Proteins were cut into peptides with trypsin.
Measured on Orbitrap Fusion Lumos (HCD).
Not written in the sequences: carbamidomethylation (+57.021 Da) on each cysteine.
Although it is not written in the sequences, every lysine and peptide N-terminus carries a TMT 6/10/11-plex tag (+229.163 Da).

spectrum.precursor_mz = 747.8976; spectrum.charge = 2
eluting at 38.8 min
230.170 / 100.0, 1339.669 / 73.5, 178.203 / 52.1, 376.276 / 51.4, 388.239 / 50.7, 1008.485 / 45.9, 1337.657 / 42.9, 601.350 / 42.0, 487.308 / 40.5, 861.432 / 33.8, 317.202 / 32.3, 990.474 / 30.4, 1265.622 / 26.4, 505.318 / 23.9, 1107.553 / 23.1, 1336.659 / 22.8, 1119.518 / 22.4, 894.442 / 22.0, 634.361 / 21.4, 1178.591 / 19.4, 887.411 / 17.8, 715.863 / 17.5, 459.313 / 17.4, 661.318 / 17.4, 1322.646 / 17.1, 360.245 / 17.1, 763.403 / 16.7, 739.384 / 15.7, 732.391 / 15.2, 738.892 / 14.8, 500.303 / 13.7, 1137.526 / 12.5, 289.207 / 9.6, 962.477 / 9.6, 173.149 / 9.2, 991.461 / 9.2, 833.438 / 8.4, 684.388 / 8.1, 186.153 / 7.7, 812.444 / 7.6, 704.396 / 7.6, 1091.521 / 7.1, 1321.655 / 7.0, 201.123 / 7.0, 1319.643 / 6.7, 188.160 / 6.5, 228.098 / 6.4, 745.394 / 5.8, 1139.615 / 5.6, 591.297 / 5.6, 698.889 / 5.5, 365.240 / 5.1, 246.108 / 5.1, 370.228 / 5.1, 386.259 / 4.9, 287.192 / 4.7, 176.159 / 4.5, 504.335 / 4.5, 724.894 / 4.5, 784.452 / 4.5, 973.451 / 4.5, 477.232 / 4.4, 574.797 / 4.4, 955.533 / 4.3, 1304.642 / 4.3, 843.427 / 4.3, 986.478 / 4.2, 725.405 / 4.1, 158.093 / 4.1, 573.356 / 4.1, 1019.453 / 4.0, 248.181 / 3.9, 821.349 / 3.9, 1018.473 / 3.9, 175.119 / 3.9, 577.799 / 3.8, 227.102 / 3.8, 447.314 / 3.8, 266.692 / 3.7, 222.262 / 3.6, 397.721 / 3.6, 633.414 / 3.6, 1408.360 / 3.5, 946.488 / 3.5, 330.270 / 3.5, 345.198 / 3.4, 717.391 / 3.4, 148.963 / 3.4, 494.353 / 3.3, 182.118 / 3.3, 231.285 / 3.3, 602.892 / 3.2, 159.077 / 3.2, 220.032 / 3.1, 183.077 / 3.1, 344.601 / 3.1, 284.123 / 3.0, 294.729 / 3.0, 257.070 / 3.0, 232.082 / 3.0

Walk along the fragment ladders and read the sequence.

The precursor ion at m/z 747.8976 carries charge 2+, so its neutral mass is 1493.781 Da.

y ladder, starting at 19.018 for water plus a proton, read from the C-terminus:
y1 376.276: +357.258 = K(+229.16)
y2 505.318: +129.042 = E
y3 634.361: +129.043 = E
y4 763.403: +129.042 = E
y5 894.442: +131.039 = M
y6 1008.485: +114.043 = N
y7 1107.553: +99.068 = V
y8 1178.591: +71.038 = A
Delta mass, final y ion to intact peptide (MH+): 316.20 = S with the terminal +229.16

Reading from the N-terminal end, the b series starts at a proton (1.007):
b1 317.202: +316.195 = S with the terminal +229.16
b2 388.239: +71.037 = A
b3 487.308: +99.069 = V
b4 601.350: +114.042 = N
b5 732.391: +131.041 = M
b6 861.432: +129.041 = E
b7 990.474: +129.042 = E
b8 1119.518: +129.044 = E
Remainder from the last b ion to MH+ minus water: 357.26 = K(+229.16)

The peptide comes out as SAVNMEEEK, calculated mass 1493.780 Da.

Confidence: 0.99
Ions assigned:
tag ion	230.170
a1	289.207
b1	317.202
a2	360.245
b2-H2O	370.228
y1	376.276
b2	388.239
a3	459.313
b3	487.308
y2	505.318
a4	573.356
b4	601.350
y3	634.361
a5	704.396
b5	732.391
parent-H2O++	738.892
parent-NH3++	739.384
y4-H2O	745.394
y4	763.403
a6	833.438
b6-H2O	843.427
b6	861.432
y5	894.442
a7	962.477
b7-NH3	973.451
b7	990.474
y6-NH3	991.461
y6	1008.485
a8	1091.521
y7	1107.553
b8	1119.518
y8	1178.591